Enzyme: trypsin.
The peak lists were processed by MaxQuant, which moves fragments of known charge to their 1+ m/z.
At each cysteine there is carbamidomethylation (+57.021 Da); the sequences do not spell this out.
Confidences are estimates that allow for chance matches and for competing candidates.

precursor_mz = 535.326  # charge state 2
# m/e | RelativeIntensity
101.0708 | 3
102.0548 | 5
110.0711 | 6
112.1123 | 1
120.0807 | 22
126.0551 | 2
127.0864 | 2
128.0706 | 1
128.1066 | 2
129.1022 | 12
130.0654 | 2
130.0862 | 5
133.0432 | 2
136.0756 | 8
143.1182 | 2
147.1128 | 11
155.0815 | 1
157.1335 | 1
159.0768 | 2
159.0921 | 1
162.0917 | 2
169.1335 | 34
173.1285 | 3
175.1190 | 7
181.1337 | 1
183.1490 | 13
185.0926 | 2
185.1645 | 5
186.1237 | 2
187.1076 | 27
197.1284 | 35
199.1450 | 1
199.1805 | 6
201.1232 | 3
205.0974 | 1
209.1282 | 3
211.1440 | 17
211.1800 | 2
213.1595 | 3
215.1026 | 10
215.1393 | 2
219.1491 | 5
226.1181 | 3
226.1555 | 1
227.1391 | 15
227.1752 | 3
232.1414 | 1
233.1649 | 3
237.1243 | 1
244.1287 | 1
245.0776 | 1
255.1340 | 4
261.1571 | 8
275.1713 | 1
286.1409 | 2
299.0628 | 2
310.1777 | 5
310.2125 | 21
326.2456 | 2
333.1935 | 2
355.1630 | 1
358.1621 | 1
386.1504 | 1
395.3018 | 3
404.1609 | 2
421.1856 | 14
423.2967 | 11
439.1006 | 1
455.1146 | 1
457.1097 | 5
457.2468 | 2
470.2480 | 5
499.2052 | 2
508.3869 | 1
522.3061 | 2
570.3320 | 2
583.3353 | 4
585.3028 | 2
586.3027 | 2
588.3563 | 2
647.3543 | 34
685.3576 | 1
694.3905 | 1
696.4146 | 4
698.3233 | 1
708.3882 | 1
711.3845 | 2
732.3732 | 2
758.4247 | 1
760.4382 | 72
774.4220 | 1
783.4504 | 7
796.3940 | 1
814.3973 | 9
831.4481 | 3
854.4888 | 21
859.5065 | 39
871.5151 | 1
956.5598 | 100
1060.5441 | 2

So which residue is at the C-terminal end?
Residue: lysine (K).

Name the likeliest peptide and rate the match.
IPVLLLCNK
Certainty: 0.99

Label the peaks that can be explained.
[(147.1128, "y1"), (261.1571, "y2"), (421.1856, "y3"), (647.3543, "y5"), (760.4382, "y6"), (859.5065, "y7"), (956.5598, "y8"), (211.1440, "b2"), (310.2125, "b3"), (423.2967, "b4"), (129.1022, "y1-H2O"), (130.0862, "y1-NH3"), (244.1287, "y2-NH3"), (404.1609, "y3-NH3"), (183.1490, "a2"), (395.3018, "a4"), (169.1335, "internal-PV-CO"), (185.1645, "internal-VL-CO"), (197.1284, "internal-PV"), (199.1805, "internal-LL-CO"), (213.1595, "internal-VL"), (227.1752, "internal-LL"), (326.2456, "internal-VLL"), (696.4146, "internal-PVLLLC"), (133.0432, "imm. C(cam)")]

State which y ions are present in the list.
y1, y2, y3, y5, y6, y7 and y8.

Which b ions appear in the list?
b2, b3 and b4.